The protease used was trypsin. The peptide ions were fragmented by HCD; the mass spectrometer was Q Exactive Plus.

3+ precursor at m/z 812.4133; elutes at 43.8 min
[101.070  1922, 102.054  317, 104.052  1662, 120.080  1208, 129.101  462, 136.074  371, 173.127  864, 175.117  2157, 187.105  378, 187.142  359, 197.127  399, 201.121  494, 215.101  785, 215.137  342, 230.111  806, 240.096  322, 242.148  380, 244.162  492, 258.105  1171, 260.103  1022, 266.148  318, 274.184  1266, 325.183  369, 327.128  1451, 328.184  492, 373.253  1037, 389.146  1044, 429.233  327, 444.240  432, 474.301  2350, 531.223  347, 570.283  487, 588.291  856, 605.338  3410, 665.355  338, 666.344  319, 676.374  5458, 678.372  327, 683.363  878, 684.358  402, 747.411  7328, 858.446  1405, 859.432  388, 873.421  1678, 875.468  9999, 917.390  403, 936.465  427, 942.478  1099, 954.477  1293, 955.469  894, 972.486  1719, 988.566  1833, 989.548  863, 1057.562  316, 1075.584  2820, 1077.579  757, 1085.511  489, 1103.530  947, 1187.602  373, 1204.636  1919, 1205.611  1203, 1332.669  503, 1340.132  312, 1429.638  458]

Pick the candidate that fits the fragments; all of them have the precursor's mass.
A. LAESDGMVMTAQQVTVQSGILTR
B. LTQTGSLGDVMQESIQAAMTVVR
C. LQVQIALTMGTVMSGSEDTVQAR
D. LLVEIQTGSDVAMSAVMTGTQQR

B, i.e. LTQTGSLGDVMQESIQAAMTVVR.

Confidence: 99%
Annotation:
ion	m/z
y1	175.12
y2	274.18
y3	373.25
y4	474.30
y5	605.34
y6	676.37
y7	747.41
y8	875.47
y10	1075.58
y11	1204.64
y12	1332.67
b2	215.14
b4	444.24
b6	588.29
b9	873.42
b10	972.49
b11	1103.53
y8-NH3	858.45
y8-H2O++	429.23
y10-H2O	1057.56
y11-NH3	1187.60
b2-H2O	197.13
b3-H2O	325.18
b6-H2O	570.28
b7-H2O	683.36
b7-NH3	684.36
b10-H2O	954.48
b10-NH3	955.47
b11-H2O	1085.51
b14-H2O	1429.64
a2	187.14
SL-CO internal	173.13
DV-CO internal	187.11
SL internal	201.12
DV internal	215.10
TQ internal	230.11
QE-H2O internal	240.10
IQ internal	242.15
QE internal	258.11
MQ internal	260.10
MQE internal	389.15
imm. Q	101.07
imm. E	102.05
imm. M	104.05